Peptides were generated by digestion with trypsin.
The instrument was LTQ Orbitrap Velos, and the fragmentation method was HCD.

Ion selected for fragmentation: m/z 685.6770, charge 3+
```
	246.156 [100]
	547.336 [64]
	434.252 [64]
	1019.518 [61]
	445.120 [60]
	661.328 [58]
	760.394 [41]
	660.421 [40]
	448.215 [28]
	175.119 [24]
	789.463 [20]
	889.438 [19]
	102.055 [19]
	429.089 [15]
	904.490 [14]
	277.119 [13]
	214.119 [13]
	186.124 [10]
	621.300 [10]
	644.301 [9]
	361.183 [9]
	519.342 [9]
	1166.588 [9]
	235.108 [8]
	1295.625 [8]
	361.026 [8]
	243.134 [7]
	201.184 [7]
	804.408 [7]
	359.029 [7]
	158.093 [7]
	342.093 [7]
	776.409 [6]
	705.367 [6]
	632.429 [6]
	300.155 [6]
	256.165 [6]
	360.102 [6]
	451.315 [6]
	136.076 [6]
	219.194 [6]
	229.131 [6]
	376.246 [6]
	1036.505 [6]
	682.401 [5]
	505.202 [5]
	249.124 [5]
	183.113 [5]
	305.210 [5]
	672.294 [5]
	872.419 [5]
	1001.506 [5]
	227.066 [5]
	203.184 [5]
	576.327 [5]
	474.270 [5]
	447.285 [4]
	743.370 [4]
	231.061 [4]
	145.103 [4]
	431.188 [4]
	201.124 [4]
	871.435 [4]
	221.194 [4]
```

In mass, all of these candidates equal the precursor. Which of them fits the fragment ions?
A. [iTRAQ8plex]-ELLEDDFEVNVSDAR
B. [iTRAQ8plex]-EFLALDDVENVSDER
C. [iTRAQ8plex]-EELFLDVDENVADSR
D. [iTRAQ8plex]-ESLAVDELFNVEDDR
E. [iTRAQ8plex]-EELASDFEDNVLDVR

Answer A: [iTRAQ8plex]-ELLEDDFEVNVSDAR.

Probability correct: 99%
Assigned peaks:
175.119 → y1
246.156 → y2
361.183 → y3
448.215 → y4
661.328 → y6
760.394 → y7
889.438 → y8
1036.505 → y9
434.252 → b1
547.336 → b2
660.421 → b3
789.463 → b4
904.490 → b5
1019.518 → b6
1166.588 → b7
1295.625 → b8
158.093 → y1-NH3
229.131 → y2-NH3
431.188 → y4-NH3
644.301 → y6-NH3
743.370 → y7-NH3
1001.506 → b6-H2O
519.342 → a2
632.429 → a3
186.124 → int. VN-CO
214.119 → int. VN
231.061 → int. DD
243.134 → int. LE
249.124 → int. FE-CO
277.119 → int. FE
342.093 → int. EDD-H2O
360.102 → int. EDD
102.055 → E immonium
305.210 → tag ion